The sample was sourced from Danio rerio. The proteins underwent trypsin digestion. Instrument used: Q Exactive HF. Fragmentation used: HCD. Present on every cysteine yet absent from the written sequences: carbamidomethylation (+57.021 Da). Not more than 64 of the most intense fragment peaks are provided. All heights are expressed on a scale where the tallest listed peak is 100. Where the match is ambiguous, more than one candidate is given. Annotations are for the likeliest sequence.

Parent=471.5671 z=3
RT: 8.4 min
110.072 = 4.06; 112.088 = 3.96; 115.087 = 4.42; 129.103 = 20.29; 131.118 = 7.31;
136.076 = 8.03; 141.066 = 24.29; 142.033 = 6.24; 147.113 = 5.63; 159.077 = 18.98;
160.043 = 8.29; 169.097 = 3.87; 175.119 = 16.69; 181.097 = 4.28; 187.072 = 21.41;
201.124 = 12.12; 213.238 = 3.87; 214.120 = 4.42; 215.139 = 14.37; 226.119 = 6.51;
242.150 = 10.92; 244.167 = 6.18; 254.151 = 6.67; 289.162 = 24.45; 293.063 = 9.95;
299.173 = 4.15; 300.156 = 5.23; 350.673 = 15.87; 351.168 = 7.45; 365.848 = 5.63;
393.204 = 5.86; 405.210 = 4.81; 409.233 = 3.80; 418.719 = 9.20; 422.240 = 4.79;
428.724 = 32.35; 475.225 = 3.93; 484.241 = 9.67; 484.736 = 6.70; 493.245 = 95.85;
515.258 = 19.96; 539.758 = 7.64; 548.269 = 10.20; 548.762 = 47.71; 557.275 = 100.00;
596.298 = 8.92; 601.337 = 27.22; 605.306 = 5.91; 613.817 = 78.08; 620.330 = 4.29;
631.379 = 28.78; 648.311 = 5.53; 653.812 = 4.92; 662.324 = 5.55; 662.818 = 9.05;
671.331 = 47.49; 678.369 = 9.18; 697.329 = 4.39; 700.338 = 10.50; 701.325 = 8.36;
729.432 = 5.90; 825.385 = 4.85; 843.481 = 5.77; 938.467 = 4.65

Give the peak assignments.
557.275 y9²⁺; 493.245 y8²⁺; 613.817 y10²⁺; 548.762 y9-NH3²⁺; 671.331 y11²⁺; 428.724 y7²⁺; 289.162 y2; 187.072 b2; 515.258 y4; 159.077 a2; 175.119 y1; 242.150 LQ internal; 548.269 y9-H2O²⁺; 484.241 y8-H2O²⁺; 662.818 y11-NH3²⁺; 484.736 y8-NH3²⁺; 605.306 y10-NH3²⁺; 393.204 y6²⁺; 662.324 y11-H2O²⁺; 300.156 b3; 112.088 Imm-R-NH3

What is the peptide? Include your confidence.
ADLQEANRPENR
Confidence: near certain, 99%

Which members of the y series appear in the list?
y1, y2, y4, y6, y7, y8, y9, y10 and y11.

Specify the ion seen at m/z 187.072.
Peak at m/z 187.072, assigned b2: the first 2 residues (AD), charge 1+.

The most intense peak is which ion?
mz=557.275; ion=y9²⁺; description=the last 9 residues (QEANRPENR), charge 2+

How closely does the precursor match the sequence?
That is an error of -0.7 ppm, since the calculated m/z is 471.5674.